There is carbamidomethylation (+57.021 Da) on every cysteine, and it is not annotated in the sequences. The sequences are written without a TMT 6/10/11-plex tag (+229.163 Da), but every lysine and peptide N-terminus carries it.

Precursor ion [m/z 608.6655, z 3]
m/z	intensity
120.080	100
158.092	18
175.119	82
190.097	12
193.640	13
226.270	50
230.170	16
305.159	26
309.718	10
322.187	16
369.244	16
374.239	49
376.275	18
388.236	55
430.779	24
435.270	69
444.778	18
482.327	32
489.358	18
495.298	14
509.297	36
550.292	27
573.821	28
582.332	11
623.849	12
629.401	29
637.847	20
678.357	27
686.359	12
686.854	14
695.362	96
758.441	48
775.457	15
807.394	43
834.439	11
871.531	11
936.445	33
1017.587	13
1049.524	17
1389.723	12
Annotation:
ion	m/z
imm. F	120.080
y1-NH3	158.092
y1	175.119
b1++	193.640
tag ion	230.170
y2-NH3	305.159
y2	322.187
b4++	388.236
y3	435.270
b5++	444.778
b2-NH3	482.327
b6++	509.297
y4	550.292
b7++	573.821
b3-NH3	629.401
b8++	637.847
y5	678.357
b9-H2O++	686.359
b9-NH3++	686.854
b9++	695.362
b4-NH3	758.441
b4	775.457
y6	807.394
b5-NH3	871.531
y7	936.445
b6	1017.587
y8	1049.524
b9	1389.723
Leading candidate: RLFELEEQDLFR (almost certain, 99%)
PTMs: only the fixed ones
Chemical formula: C80[13C]4H131N20[15N]O24
Mass error: -1.8 ppm
Explained intensity: 79%
Backbone bonds with an ion: 9 of 11
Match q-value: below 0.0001
Measured neutral mass: 1822.975 Da
Order not fixed by the main ion series: L2-E4

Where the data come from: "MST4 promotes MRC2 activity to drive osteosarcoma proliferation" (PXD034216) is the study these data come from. The specimen is from Homo sapiens. Sample details: strain: SaOS-2; material: osteosarcoma cells; tmt mix: MST4 overexpression and empty vector control, three replicates each. The digesting enzyme was trypsin. Acquired on Orbitrap Fusion with HCD.